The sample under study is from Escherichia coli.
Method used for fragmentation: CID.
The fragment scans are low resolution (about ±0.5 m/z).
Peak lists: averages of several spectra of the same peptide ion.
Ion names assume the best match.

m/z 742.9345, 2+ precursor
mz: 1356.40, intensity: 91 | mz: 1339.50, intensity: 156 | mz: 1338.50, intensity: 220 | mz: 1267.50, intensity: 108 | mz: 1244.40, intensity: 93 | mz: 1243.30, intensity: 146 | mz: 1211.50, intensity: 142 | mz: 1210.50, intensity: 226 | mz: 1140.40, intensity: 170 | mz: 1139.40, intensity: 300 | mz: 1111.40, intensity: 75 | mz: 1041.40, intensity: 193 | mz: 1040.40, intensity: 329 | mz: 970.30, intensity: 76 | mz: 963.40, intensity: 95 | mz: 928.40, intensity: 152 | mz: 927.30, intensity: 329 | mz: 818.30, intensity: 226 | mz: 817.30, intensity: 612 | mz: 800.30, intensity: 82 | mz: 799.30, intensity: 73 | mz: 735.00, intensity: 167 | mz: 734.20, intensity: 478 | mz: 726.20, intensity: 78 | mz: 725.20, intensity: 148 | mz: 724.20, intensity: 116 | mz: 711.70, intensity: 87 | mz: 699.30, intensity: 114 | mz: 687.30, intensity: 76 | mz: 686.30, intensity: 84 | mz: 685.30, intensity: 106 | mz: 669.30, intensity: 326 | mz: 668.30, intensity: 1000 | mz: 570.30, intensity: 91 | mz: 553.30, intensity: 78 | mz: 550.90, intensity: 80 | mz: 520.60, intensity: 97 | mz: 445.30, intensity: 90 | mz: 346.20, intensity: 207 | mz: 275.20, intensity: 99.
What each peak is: 275.20 y3+, 346.20 y4+, 445.30 y5+, 817.30 y9+, 553.30 b5+, 668.30 b6+, 799.30 b7+, 927.30 b9+, 1040.40 b10+, 520.60 b10++, 1139.40 b11+, 570.30 b11++, 1210.50 b12+, 1267.50 b13+, 1338.50 b14+, 800.30 y9-NH3+, 1111.40 a11+, 669.30 b6+ isotope, 818.30 y9+ isotope, 928.40 b9+ isotope, 1041.40 b10+ isotope, 1140.40 b11+ isotope, 1211.50 b12+ isotope, 1339.50 b14+ isotope
Shortlist:
#1 RVLALDMGALVAGAK (almost certain)
Mods: none | Molecular formula: C65H117N19O18S | Calculated monoisotopic mass: 1483.8545 Da | Share of listed intensity explained: 73% | Source protein: Chaperone protein ClpB (clpB, P63284) | Taxon: Escherichia coli